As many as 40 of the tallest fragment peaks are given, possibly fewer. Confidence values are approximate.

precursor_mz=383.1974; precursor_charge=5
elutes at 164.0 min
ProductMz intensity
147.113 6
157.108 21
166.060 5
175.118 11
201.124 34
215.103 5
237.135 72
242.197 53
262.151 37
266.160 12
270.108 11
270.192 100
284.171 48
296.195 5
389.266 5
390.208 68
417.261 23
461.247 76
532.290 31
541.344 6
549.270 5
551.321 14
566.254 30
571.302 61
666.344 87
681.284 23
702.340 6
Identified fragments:
m/z 147.113: y1
m/z 284.171: y2
m/z 571.302: y5
m/z 702.340: y6
m/z 270.192: b2
m/z 417.261: b3
m/z 532.290: b4
m/z 549.270: b9(2+)
m/z 266.160: y2-H2O
m/z 242.197: a2
m/z 389.266: a3
Best hit: RLFDLAHEDIMGMVHK
Assignment confidence: very strong, 99%
Could also be: none found
Modifications: none
Elemental formula: C84H134N24O23S2
Precursor error: +0.6 ppm
Bonds covered: 8 of 15
Stretches of unproven order: R1-L2, L5-D9, G12-V14

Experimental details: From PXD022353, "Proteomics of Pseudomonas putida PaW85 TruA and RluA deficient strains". The biological material was derived from Pseudomonas putida KT2440. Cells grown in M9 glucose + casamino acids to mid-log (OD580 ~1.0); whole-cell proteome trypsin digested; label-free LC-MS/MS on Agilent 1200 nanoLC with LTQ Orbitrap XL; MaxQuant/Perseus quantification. Experimental condition: strain: PaW85 (KT2440 isogenic); material: whole cells; genotype: wild type; medium: M9 glucose + casamino acids; time: mid-log phase. Protein digestion was performed with trypsin. Acquisition instrument: LTQ Orbitrap XL.